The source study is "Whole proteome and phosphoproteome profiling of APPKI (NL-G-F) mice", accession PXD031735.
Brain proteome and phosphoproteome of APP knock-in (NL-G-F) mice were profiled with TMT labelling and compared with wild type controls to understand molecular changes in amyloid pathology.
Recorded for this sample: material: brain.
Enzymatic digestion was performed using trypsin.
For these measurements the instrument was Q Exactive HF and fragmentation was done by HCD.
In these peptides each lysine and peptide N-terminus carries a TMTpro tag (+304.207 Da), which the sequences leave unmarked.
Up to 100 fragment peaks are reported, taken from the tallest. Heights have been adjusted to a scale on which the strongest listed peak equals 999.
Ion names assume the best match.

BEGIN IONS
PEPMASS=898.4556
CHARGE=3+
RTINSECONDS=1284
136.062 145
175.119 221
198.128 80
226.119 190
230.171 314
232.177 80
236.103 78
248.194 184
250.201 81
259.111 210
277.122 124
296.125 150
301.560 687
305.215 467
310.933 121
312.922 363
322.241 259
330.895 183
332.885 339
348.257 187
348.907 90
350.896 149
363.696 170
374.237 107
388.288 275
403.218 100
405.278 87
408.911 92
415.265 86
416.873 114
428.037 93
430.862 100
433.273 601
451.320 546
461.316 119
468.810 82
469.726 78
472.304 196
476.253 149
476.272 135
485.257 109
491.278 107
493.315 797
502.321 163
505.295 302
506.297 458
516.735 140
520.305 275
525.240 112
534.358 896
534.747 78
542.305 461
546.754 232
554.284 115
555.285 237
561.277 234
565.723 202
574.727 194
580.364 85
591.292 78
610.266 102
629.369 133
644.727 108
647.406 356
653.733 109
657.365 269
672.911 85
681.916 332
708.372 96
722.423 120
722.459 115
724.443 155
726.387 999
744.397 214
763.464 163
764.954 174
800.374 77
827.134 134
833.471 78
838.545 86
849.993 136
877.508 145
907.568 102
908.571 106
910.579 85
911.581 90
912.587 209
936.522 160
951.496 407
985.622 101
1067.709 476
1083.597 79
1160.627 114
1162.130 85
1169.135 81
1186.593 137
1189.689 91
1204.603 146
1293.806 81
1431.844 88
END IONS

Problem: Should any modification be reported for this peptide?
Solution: Yes, as follows: phosphorylation on S4 and phosphorylation on S9.

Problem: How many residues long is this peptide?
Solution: Peptide length = 15 residues.

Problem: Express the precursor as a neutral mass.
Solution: Applying (m/z − 1.00728) × 3 yields 2692.345 Da.

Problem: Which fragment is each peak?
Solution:
mz,ion
451.320,y1
1067.709,y4
534.358,y4^2+
1293.806,y6
647.406,y6^2+
433.273,b1
520.305,b2
657.365,b3
525.240,b6^2+
681.916,y7-H3PO4^2+
726.387,b4-H3PO4
363.696,b4-H3PO4^2+
951.496,b6-H3PO4
476.253,b6-H3PO4^2+
405.278,a1
629.369,a3
305.215,tag ion

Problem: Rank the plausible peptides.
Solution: QSHS[+79.9663]PQPSS[+79.9663]PEPSKK
Posterior probability: 0.95

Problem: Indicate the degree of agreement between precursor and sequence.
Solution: m/z calculated: 898.4554. Resulting error: +0.2 ppm.

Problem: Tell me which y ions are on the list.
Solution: y1, y4 and y6.

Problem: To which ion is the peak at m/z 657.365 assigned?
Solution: The signal at m/z 657.365 is annotated b3: the first 3 residues (QSH), charge 1+.

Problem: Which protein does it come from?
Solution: Junctophilin-1 (Jph1, Q9ET80), residues 472 to 486.